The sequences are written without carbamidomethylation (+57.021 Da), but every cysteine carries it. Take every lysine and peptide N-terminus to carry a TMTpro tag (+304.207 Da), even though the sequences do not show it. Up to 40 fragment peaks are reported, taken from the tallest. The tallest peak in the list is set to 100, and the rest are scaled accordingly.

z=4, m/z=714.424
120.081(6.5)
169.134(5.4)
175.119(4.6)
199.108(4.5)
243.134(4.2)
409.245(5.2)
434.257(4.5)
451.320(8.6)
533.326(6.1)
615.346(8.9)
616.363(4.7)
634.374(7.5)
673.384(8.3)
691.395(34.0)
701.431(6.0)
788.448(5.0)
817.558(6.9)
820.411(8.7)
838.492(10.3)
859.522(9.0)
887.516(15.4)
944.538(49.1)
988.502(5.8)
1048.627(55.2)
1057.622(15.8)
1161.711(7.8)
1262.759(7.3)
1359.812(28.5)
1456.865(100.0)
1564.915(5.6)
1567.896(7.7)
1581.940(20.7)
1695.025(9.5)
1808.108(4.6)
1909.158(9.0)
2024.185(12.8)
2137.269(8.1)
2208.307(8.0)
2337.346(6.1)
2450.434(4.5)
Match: EVTGPVGLVLEPPTLPLHQALTLR
P(correct): 99%
Competing matches: nothing close
PTMs: only the fixed ones
Monoisotopic mass: 2853.6653 Da
Intensity explained: 74%
Bonds covered: 16 of 23
From protein: Phosphatidylinositol 3-kinase regulatory subunit beta (Pik3r2, Q63788)
Position in protein: 200-223
Species: Rattus norvegicus
Identified fragments: 175.12 y1; 199.11 internal PT; 243.13 internal LE; 409.25 internal PPTL; 434.26 b1; 533.33 b2; 616.36 b3-18; 634.37 b3; 673.38 b4-18; 691.40 b4; 701.43 y6; 788.45 b5; 838.49 y7; 859.52 a6; 887.52 b6; 944.54 b7; 1048.63 y9; 1057.62 b8; 1161.71 y10; 1262.76 y11; 1359.81 y12; 1456.87 y13; 1567.90 y14-18

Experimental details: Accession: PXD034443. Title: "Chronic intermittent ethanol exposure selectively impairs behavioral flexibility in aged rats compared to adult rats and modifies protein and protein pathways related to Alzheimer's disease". The biological source of the sample is Rattus norvegicus. The sample: material: hippocampus; time: young adult (8 weeks old at start); tmt mix: ethanol gavage and water gavage rats; fraction: 12. The proteins were cleaved with trypsin. These spectra were measured on Q Exactive HF.